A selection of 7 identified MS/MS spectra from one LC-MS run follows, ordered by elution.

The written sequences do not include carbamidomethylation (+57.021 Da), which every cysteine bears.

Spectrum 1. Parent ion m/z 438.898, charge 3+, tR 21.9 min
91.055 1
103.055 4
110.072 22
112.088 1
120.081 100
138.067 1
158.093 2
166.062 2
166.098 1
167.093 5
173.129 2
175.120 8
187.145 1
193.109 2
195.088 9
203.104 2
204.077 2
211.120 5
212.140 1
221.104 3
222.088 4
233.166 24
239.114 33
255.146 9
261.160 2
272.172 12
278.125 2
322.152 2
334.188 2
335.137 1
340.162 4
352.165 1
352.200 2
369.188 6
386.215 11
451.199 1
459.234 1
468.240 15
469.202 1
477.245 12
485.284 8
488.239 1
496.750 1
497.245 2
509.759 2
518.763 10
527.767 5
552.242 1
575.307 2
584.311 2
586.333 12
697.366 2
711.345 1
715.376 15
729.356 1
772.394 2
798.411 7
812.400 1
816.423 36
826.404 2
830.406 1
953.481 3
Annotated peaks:
y(1)	175.120
y(2)	272.172
y(3)	386.215
y(4)	485.284
y(5)	586.333
y(6)	715.376
y(7)	816.423
y(8)	953.481
y(8)^2	477.245
y(9)^2	527.767
y(10)^2	584.311
b(2)	261.160
b(6)	729.356
b(7)	830.406
y(1)-NH3	158.093
y(2)-NH3	255.146
y(3)-NH3	369.188
y(6)-H2O	697.366
y(7)-H2O	798.411
y(8)-H2O^2	468.240
y(9)-H2O^2	518.763
y(10)-H2O^2	575.307
b(6)-H2O	711.345
b(7)-H2O	812.400
a(2)	233.166
internal TH-CO	211.120
internal TH-H2O	221.104
internal TH	239.114
internal THT-H2O	322.152
internal ITH-H2O	334.188
internal THT	340.162
internal ITH	352.200
internal THTE	469.202
H immonium	110.072
R-NH3 immonium	112.088
F immonium	120.081
Peptide call: FITHTETVNPR
Posterior probability: 99%
Molecular formula: C58H91N17O18
Matched intensity: 87%
Protein: Eukaryotic translation initiation factor 3 subunit G (TIF35, A0A2H3HAH5)
Observed mass: 1313.672 Da
Residues the ladder does not order: none

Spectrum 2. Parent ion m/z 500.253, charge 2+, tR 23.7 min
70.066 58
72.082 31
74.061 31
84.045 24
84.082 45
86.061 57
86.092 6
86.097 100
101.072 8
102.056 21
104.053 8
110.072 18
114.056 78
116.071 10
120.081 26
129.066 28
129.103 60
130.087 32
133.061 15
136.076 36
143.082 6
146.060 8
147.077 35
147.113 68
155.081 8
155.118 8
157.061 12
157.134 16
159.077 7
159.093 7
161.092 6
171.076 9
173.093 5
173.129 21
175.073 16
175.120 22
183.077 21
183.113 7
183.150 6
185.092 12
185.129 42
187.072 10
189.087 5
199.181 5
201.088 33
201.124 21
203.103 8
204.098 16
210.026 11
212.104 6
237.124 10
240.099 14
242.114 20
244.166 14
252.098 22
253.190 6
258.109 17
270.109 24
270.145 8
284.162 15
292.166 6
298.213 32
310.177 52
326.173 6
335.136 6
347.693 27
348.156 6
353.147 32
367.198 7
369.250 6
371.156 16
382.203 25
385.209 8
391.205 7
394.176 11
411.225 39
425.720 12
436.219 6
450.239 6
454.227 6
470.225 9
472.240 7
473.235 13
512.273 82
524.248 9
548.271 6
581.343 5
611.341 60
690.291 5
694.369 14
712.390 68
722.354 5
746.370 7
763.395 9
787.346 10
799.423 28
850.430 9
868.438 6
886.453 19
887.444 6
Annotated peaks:
y(1)	147.113
y(2)	310.177
y(3)	411.225
y(4)	512.273
y(5)	611.341
y(6)	712.390
y(7)	799.423
y(8)	886.453
b(1)	114.056
b(2)	201.088
y(1)-H2O	129.103
y(1)-NH3	130.087
y(2)-H2O	292.166
y(6)-H2O^2	347.693
y(7)-H2O^2	391.205
y(8)-H2O	868.438
b(2)-H2O	183.077
b(3)-H2O	270.109
b(4)-H2O	371.156
b(5)-H2O	470.225
a(1)	86.061
a(2)	173.093
internal SS-CO	147.077
internal SS-H2O	157.061
internal ST-CO	161.092
internal ST-H2O	171.076
internal TV-CO	173.129
internal SS	175.073
internal TV-H2O	183.113
internal TT-H2O	185.092
internal ST	189.087
internal TV	201.124
internal TT	203.103
V immonium	72.082
T immonium	74.061
K-NH3 immonium	84.082
Y immonium	136.076
Peptide call: [Acetyl]-ASSTVTTYK
Posterior probability: 99%
Molecular formula: C43H70N10O17
Matched intensity: 55%
Observed mass: 998.491 Da
Residues the ladder does not order: none

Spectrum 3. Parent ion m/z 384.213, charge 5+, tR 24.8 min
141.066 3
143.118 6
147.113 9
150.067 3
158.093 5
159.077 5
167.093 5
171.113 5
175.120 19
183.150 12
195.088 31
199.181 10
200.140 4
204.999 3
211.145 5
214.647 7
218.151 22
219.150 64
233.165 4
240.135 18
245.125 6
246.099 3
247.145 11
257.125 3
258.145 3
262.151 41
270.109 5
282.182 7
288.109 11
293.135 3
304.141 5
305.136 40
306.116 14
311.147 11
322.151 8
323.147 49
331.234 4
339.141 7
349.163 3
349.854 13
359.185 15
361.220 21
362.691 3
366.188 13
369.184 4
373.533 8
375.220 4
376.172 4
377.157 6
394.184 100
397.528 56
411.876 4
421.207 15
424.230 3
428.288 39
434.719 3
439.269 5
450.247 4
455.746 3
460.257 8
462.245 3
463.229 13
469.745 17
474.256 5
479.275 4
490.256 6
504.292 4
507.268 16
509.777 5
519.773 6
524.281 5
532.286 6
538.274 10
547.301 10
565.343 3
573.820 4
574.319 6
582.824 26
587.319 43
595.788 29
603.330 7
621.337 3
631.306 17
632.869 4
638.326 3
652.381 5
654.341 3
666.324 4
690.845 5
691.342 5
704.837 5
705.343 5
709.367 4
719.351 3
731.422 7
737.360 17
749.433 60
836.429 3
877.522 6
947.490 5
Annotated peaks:
y(1)	147.113
y(2)	218.151
y(3)	331.234
y(4)	428.288
y(4)^2	214.647
y(5)	565.343
y(6)	652.381
y(7)	749.433
y(7)^2	375.220
y(8)	877.522
y(8)^2	439.269
y(10)^2	547.301
y(11)^2	582.824
b(2)	195.088
b(3)	323.147
b(4)	394.184
b(5)	507.268
b(6)	654.341
y(2)-H2O	200.140
y(7)-H2O	731.422
y(11)-H2O^2	573.820
b(3)-H2O	305.136
b(4)-H2O	376.172
b(4)-NH3	377.157
a(2)	167.093
a(4)	366.188
a(5)	479.275
internal AS-H2O	141.066
internal VA-CO	143.118
internal AS	159.077
internal VA	171.113
internal PI-CO	183.150
internal PI	211.145
internal FV-CO	219.150
internal EK-H2O	240.135
internal FV	247.145
internal GQA	257.125
internal EK	258.145
internal PIA	282.182
internal PSH-H2O	304.141
internal PSH	322.151
internal KPSH	450.247
internal QALF	460.257
internal PSHPI	532.286
internal PSHPIA	603.330
y(11)-H2O^2+i	574.319
Peptide call: HGQALFVASEKPSHPIAK
Posterior probability: 99%
Molecular formula: C87H137N25O24
Matched intensity: 56%
Protein: Luciferase domain-containing protein (FUG_LOCUS421397, A0A4U9F4N8)
Observed mass: 1916.029 Da
Residues the ladder does not order: H1-G2, S9-E10

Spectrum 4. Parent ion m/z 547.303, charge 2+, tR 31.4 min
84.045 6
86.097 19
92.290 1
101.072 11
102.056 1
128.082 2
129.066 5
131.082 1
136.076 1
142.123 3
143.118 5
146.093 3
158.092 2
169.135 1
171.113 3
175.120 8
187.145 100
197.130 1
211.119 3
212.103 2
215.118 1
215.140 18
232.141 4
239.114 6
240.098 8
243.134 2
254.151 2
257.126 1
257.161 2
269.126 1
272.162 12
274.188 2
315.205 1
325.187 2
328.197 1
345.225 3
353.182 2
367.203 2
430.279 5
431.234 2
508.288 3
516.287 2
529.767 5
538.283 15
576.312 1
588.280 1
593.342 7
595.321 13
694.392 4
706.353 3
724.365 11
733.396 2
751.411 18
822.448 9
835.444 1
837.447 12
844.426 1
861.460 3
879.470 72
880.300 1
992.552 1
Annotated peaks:
y(1)	175.120
y(2)	274.188
y(4)	430.279
y(5)	593.342
y(6)	694.392
y(7)	751.411
y(8)	822.448
y(9)	879.470
y(10)	992.552
b(2)	215.140
b(3)	272.162
y(1)-NH3	158.092
y(2)-NH3	257.161
y(5)-NH3	576.312
y(7)-H2O	733.396
y(7)-H2O^2	367.203
y(9)-H2O	861.460
y(9)-H2O^2	431.234
b(2)-H2O	197.130
b(3)-H2O	254.151
b(4)-H2O	325.187
a(2)	187.145
internal GA-CO	101.072
internal GA	129.066
internal LG-CO	143.118
internal LG	171.113
L/I immonium	86.097
Y immonium	136.076
Peptide call: TLGAGTYGVVR
Posterior probability: 99%
Molecular formula: C48H80N14O15
Matched intensity: 72%
Protein: calcium/calmodulin-dependent protein kinase (FUG_LOCUS477335, A0A4E9EI19)
Observed mass: 1092.591 Da
Residues the ladder does not order: G8-V9
Probably mixed in: QQLESYIGR/2 at m/z 547.28, with y(2) 232.141, b(2) 257.126, y(3) 345.225, y(4) 508.288, y(5) 595.321, y(6) 724.365, y(7) 837.447

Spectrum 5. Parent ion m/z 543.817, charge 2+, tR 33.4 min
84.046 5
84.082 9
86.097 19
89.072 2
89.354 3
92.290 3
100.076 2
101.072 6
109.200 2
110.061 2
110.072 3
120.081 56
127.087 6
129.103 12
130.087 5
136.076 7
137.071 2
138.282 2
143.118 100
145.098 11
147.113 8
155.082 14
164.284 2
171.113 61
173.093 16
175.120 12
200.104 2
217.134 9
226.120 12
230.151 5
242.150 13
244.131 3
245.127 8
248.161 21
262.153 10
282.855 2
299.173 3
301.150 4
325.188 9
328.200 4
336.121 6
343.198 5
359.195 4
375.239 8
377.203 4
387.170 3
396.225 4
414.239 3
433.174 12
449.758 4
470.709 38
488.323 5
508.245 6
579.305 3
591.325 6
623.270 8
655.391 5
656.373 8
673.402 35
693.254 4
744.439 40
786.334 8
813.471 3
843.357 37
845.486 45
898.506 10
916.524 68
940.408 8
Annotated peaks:
y(1)	175.120
y(2)	262.153
y(3)	375.239
y(4)	488.323
y(6)	673.402
y(7)	744.439
y(8)	845.486
y(9)	916.524
b(2)	171.113
b(3)	242.150
b(4)	343.198
b(5)	414.239
y(2)-NH3	245.127
y(6)-H2O	655.391
y(6)-NH3	656.373
y(6)-H2O^2	328.200
y(9)-H2O	898.506
y(9)-H2O^2	449.758
b(4)-H2O	325.188
b(5)-H2O	396.225
a(2)	143.118
internal AT-CO	145.098
internal AT-H2O	155.082
internal AT	173.093
internal AQ	200.104
internal ATA-H2O	226.120
internal ATA	244.131
internal QGL	299.173
internal TAQ	301.150
Q-NH3 immonium	84.046
L/I immonium	86.097
Q immonium	101.072
Peptide call: AVATAQGLLSR
Posterior probability: 99%
Molecular formula: C46H83N15O15
Matched intensity: 64%
Protein: Translin (FUG_LOCUS34944, A0A2H3FFC1)
Observed mass: 1085.619 Da
Residues the ladder does not order: A1-V2, Q6-G7
Probably mixed in: FPGYDMETK/2 at m/z 544.24, with y(1) 147.113, y(2) 248.161, y(3) 377.203, y(4) 508.245, y(5) 623.270, y(6) 786.334, y(7) 843.357, y(8) 940.408

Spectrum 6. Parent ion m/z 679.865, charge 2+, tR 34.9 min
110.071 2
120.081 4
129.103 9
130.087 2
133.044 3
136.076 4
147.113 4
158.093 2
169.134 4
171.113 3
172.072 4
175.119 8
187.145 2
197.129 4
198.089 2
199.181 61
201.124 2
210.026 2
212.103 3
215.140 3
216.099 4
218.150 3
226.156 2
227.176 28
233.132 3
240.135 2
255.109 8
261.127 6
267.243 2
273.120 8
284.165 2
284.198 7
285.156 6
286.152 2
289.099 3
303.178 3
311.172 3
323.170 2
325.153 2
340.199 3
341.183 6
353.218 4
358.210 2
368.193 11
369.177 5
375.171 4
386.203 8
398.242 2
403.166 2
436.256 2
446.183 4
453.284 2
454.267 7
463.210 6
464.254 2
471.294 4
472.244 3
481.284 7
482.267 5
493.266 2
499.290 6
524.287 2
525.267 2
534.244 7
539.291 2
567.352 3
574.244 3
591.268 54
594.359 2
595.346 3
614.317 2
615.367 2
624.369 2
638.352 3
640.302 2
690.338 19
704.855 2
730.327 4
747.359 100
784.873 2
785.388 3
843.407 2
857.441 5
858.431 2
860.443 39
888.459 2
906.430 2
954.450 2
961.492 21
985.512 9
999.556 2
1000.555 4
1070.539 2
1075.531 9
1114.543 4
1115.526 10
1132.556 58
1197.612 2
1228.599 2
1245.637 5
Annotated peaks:
y(1)	175.119
y(2)	303.178
y(3)	463.210
y(4)	534.244
y(5)	591.268
y(6)	690.338
y(7)	747.359
y(8)	860.443
y(9)	961.492
y(10)	1075.531
y(11)	1132.556
y(12)	1245.637
b(2)	227.176
b(3)	284.198
b(4)	398.242
b(5)	499.290
y(1)-NH3	158.093
y(2)-NH3	286.152
y(3)-NH3	446.183
y(5)-NH3	574.244
y(7)-NH3	730.327
y(9)-H2O^2	472.244
y(11)-H2O	1114.543
y(11)-NH3	1115.526
y(12)-H2O^2	614.317
b(5)-NH3	482.267
b(6)-H2O	594.359
b(6)-NH3	595.346
a(2)	199.181
a(5)	471.294
internal LG	171.113
internal GN	172.072
internal TL-CO	187.145
internal TL-H2O	197.129
internal NT-H2O	198.089
internal TL	215.140
internal NT	216.099
internal GNT-H2O	255.109
internal GNT	273.120
internal LGN	285.156
internal CQ	289.099
internal LGNT	386.203
C(cam) immonium	133.044
Peptide call: ILGNTLGVGACQR
Posterior probability: 99%
Molecular formula: C56H99N19O18S
Matched intensity: 75%
Observed mass: 1357.715 Da
Residues the ladder does not order: none

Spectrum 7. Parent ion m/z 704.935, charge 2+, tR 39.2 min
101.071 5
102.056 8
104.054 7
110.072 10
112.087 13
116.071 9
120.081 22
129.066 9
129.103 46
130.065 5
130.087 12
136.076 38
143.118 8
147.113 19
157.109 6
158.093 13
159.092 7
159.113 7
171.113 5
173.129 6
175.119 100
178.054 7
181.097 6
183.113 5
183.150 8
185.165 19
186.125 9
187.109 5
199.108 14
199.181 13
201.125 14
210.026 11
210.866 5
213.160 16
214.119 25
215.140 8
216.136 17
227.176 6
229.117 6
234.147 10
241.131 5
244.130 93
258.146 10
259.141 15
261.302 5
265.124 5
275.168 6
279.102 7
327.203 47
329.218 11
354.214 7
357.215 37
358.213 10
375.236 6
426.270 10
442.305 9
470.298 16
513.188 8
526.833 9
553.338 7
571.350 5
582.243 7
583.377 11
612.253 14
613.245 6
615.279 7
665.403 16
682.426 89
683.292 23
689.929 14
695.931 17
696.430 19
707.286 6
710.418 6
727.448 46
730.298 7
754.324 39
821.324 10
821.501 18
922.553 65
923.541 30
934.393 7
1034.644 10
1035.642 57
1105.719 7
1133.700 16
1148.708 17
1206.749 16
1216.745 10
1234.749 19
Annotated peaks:
y(1)	175.119
y(3)	375.236
y(6)	682.426
y(9)^2	526.833
y(10)^2	583.377
b(3)	244.130
b(4)	357.215
b(5)	470.298
b(6)	571.350
b(7)	727.448
b(10)	1034.644
b(11)	1133.700
b(12)	1234.749
y(1)-H2O	157.109
y(1)-NH3	158.093
y(2)-NH3	259.141
y(3)-NH3	358.213
y(6)-NH3	665.403
y(7)-NH3	821.501
y(8)-NH3	922.553
y(9)-NH3	1035.642
y(10)-NH3	1148.708
b(6)-H2O	553.338
b(7)-NH3	710.418
b(12)-H2O	1216.745
a(3)	216.136
a(4)	329.218
a(5)	442.305
a(11)	1105.719
parent-H2O^2	695.931
parent-NH3^2	696.430
internal VT-CO	173.129
internal VT-H2O	183.113
internal VI-CO	185.165
internal IL-CO	199.181
internal VT	201.125
internal VI	213.160
internal LT	215.140
internal IL	227.176
R-NH3 immonium	112.087
Peptide call: SGVILTRPPLVTR
Posterior probability: 99%
Molecular formula: C63H113N19O17
Matched intensity: 59%
Protein: Large ribosomal subunit protein mL46 (FUG_LOCUS103973, A0A4E9DUR4)
Observed mass: 1407.855 Da
Residues the ladder does not order: S1-V3, P8-L10

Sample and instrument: The specimen is from Fusarium graminearum. Recorded for this sample: extract: stress granule-enriched fraction. Protease used: trypsin. What were the spectra measured on? Q Exactive.